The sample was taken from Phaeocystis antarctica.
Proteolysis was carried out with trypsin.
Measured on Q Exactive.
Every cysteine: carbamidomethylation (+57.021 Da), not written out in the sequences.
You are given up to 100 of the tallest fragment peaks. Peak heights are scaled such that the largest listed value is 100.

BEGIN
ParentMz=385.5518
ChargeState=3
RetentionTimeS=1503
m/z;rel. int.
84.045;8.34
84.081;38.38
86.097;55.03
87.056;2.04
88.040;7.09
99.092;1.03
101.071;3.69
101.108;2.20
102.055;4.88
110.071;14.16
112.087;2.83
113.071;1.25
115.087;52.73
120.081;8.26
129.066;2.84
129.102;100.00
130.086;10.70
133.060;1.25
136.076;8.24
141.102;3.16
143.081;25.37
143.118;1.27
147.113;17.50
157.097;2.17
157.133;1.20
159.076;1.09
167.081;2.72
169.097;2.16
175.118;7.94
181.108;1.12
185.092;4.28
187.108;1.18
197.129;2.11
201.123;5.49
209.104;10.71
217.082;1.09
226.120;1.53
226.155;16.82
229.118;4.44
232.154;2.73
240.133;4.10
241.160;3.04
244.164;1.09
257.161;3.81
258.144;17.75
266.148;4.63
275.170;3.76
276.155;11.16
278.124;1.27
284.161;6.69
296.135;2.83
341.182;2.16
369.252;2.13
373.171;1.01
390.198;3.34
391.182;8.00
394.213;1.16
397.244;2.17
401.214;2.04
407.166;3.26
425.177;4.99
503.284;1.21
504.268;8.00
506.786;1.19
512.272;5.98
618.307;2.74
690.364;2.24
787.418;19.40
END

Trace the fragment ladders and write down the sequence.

Precursor (3+) at m/z 385.5518: neutral mass 1153.634 Da.

The y series is read from the C-terminus and starts from water plus a proton (19.018):
y1 147.113: +128.095 = K
y2 276.155: +129.042 = E
y3 391.182: +115.027 = D
y4 504.268: +113.086 = L/I
y? 690.364: +186.096 = a gap consistent with W, or S + V
y? 787.418: +97.054 = P
Spacing between the final y ion and MH+: 367.22 = a stretch of undetermined residues

b ions read from the N-terminal end; the starting point is a proton (1.007):
b2 143.081: +142.074 = a gap consistent with A + A
b3 240.133: +97.052 = P

The complement of y 787.418 lies 128.10 from b 240.133: K

Result: <142.074>PKP<186.096>LDEK, incomplete where a mass is shown. Each L may be isoleucine.

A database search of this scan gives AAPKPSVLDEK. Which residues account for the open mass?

The gap of 142.074 is AA, calculated 142.074.
The gap of 186.096 is SV, calculated 186.100.
The whole peptide comes to 1153.634 Da, against 1153.634 measured.

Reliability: 99%
Peaks accounted for: y1 +K at 147.113; y2 +E at 276.155; y3 +D at 391.182; y4 +L at 504.268; y6 +SV at 690.364; y7 +P at 787.418; y7²⁺ at 394.213; y9²⁺ +PK at 506.786; b2 +AA at 143.081; b3 +P at 240.133; y1-H2O at 129.102; y1-NH3 at 130.086; y2-H2O at 258.144; y3-H2O at 373.171; a2 at 115.087; internal AP-CO at 141.102; internal PS-CO at 157.097; internal PS-H2O at 167.081; internal AP at 169.097; internal PS at 185.092; internal SV at 187.108; internal LD-CO at 201.123; internal PK at 226.155; internal LD at 229.118; internal PSV-H2O at 266.148; internal PSV at 284.161; internal PSVL at 397.244; internal PSVLD at 512.272; immonium E-H2O at 84.045; immonium K-NH3 at 84.081; immonium L/I at 86.097; immonium D at 88.040; immonium K at 101.108; immonium E at 102.055